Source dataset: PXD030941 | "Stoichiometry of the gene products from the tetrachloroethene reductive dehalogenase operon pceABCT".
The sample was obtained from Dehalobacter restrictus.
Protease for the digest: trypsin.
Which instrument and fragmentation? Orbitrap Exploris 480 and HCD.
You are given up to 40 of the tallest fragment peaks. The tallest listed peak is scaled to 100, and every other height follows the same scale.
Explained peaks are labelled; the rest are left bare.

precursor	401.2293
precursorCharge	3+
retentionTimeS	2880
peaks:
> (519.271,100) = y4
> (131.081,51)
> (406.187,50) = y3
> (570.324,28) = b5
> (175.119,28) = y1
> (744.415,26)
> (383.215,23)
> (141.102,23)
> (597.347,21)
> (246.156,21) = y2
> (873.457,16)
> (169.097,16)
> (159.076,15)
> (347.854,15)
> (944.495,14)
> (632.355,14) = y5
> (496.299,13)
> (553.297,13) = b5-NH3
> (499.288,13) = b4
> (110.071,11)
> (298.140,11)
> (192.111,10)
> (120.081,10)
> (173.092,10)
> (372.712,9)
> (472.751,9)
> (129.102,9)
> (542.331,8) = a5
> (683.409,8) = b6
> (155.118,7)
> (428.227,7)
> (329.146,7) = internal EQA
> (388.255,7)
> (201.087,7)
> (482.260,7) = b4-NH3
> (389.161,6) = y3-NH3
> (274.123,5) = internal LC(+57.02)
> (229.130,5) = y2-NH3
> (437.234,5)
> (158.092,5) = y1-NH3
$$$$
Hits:
1) KLEQAILC(+57.02)AR, 99%
Modified residues: carbamidomethylation on C8 | Error: +1.0 ppm | Share of listed intensity explained: 48% | Precursor neutral mass: 1200.666 Da
Likely interfering peptide: SAPAEFTLHAR (3+, m/z 400.54): 159.076 is b2, 383.215 is y3, 496.299 is y4, 597.347 is y5, 744.415 is y6, 873.457 is y7, 944.495 is y8